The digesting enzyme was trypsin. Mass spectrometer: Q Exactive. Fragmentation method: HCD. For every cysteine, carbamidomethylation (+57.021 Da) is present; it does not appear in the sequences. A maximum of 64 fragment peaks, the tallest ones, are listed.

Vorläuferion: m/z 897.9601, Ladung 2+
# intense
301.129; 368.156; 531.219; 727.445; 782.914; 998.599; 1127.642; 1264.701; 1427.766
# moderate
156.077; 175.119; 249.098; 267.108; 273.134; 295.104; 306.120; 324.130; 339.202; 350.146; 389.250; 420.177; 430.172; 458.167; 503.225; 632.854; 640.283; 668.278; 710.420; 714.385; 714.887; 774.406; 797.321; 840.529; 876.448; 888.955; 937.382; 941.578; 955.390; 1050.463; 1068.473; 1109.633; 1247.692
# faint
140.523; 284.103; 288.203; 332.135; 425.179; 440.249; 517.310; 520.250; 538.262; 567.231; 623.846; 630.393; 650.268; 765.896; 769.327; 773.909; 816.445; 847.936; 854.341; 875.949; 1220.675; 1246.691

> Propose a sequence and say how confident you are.
TEHYHEGTIPLQTLR
Probability correct: 99%
Next best: none close

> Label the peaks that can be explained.
y11+ = 1264.701, b3+ = 368.156, y9+ = 998.599, y10+ = 1127.642, y6+ = 727.445, int HY = 301.129, b4+ = 531.219, y12+ = 1427.766, y13++ = 782.914, b6+ = 797.321, a4+ = 503.225, b5+ = 668.278, int HY-CO = 273.134, y1+ = 175.119, a5+ = 640.283, precursor-H2O++ = 888.955, y11++ = 632.854, b3-H2O+ = 350.146, y7+ = 840.529, int EH = 267.108, b9+ = 1068.473, b8-H2O+ = 937.382, b9-H2O+ = 1050.463, y8+ = 941.578, y3+ = 389.250, int EHY = 430.172, y6-NH3+ = 710.420, y12++ 13C = 714.887, int HEG-H2O = 306.120, b8+ = 955.390, y12++ = 714.385, y13-NH3++ = 774.406, int PLQ = 339.202, int HEG = 324.130, y10-H2O+ = 1109.633, int EH-H2O = 249.098, y11-H2O+ 13C = 1247.692, y2+ = 288.203, b7+ = 854.341, a6+ = 769.327, y4+ = 517.310, y11-H2O+ = 1246.691, int EHYH = 567.231, b5-H2O+ = 650.268, y13-H2O++ = 773.909, y5+ = 630.393, y11-H2O++ = 623.846, int HEGT = 425.179, int PLQT = 440.249

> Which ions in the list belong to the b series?
b3, b4, b5, b6, b7, b8 and b9.

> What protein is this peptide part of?
Small ribosomal subunit protein uS3 (rpsC, A3DJH8, Acetivibrio thermocellus), residues 165 to 179 (not unique: other genes encoding it, 1).

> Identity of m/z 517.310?
For m/z 517.310, the assignment is y4+: the last 4 residues (QTLR), charge 1+.